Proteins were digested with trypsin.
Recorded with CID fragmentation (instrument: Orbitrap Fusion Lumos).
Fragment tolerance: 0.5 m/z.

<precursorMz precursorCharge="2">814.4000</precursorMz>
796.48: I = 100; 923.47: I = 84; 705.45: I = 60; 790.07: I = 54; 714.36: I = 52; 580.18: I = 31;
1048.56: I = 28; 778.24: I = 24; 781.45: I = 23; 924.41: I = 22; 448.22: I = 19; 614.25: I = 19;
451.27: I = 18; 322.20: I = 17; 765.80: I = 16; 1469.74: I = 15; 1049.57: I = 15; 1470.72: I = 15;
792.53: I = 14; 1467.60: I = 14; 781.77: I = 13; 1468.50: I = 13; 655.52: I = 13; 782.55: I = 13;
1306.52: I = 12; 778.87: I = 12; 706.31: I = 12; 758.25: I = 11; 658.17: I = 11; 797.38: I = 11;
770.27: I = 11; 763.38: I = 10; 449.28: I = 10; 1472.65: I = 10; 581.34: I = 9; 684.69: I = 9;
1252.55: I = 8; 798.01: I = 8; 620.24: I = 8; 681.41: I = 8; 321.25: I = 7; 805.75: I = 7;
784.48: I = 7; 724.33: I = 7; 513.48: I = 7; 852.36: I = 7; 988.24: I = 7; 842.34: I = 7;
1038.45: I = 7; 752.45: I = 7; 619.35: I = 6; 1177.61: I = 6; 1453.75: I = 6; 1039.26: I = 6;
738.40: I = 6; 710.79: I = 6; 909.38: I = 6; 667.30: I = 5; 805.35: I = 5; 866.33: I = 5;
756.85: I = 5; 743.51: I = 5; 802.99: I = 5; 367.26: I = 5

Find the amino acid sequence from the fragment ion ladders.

The precursor has m/z 814.4000 and charge 2+, which gives a neutral mass of 1626.785 Da.

y ladder from the C-terminus, baseline water + proton = 19.018:
y2 322.20: +303.18 = a gap that may be F + R, or M(+15.99) + R (this step gives no order)
y3 451.27: +129.07 = E
y4 580.18: +128.91 = E
y6 792.53: +212.35 = a gap that may be D + P, or L/I + V (this step gives no order)
y7 923.47: +130.94 = M
y8 1038.45: +114.98 = D
y10 1252.55: +214.10 = a gap that may be D + V, or L/I + T (this step gives no order)
Subtract the last y ion from the whole peptide (MH+): 375.24 = A with the terminal +304.21

Start at 1.007 (a proton) and follow the b series from the N-terminus:
b? 705.45: +704.44 = a gap of unknown composition
b? 1048.56: +343.11 = a gap of unknown composition
b? 1177.61: +129.05 = E
b? 1306.52: +128.91 = E
b? 1453.75: +147.23 = F
Subtracting water and the last b ion from MH+: 156.03 = R

From these steps alone: [TMTpro]-A{214.10}DM{212.35}EEFR.

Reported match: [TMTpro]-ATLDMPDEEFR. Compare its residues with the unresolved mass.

Gap 214.10 -> TL (214.132)
Gap 212.35 -> PD (212.080)
Whole peptide: calculated 1626.788 Da, measured 1626.785.

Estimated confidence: confident, 99%
Peak annotations:
m/z 322.20: y2
m/z 451.27: y3
m/z 580.18: y4
m/z 792.53: y6
m/z 923.47: y7
m/z 1038.45: y8
m/z 1252.55: y10
m/z 705.45: b4
m/z 1048.56: b7
m/z 1177.61: b8
m/z 1306.52: b9
m/z 1453.75: b10
m/z 805.35: parent-H2O^2
m/z 581.34: y4 isotope
m/z 706.31: b4 isotope
m/z 924.41: y7 isotope
m/z 1049.57: b7 isotope